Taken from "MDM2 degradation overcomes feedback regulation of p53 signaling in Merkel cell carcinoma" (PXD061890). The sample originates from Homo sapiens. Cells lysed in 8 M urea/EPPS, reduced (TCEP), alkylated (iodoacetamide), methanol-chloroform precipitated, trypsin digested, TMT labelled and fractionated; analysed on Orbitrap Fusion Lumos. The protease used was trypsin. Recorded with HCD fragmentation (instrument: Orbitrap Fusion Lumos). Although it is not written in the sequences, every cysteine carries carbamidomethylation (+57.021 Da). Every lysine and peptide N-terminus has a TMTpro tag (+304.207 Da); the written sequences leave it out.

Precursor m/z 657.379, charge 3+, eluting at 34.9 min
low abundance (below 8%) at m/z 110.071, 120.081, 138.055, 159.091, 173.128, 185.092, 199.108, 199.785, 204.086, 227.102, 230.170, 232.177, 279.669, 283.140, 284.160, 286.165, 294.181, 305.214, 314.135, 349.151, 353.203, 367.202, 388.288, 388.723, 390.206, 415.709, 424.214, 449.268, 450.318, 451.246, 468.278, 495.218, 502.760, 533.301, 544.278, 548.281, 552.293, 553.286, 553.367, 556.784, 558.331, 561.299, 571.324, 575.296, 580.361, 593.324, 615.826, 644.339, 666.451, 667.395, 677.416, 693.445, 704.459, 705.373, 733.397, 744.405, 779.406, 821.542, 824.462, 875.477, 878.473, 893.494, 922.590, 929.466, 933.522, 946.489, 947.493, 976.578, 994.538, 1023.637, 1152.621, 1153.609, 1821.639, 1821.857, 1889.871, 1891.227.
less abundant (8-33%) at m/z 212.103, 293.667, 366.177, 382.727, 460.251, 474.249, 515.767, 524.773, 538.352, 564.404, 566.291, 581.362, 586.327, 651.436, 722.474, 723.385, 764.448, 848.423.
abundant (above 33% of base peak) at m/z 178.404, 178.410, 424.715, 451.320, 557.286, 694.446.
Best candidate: SGHFDVTTVASIK
Est. probability: 99%
Modified residues: only the fixed ones
Explained intensity: 46%
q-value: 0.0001
Protein: Disks large homolog 5 (DLG5, Q8TDM6)
Residues whose order the peaks leave open: S1-G2
What each peak is:
mz,ion
451.320,y1 +K
564.404,y2 +I
651.436,y3 +S
722.474,y4 +A
821.542,y5 +V
922.590,y6 +T
1023.637,y7 +T
449.268,b2 +SG
586.327,b3 +H
293.667,b3++
733.397,b4 +F
367.202,b4++
848.423,b5 +D
424.715,b5++
947.493,b6 +V
474.249,b6++
524.773,b7++ +T
575.296,b8++ +T
704.459,y4-H2O
415.709,b5-H2O++
515.767,b7-H2O++
566.291,b8-H2O++
615.826,b9-H2O++
558.331,a3
110.071,immonium H
120.081,immonium F
305.214,tag ion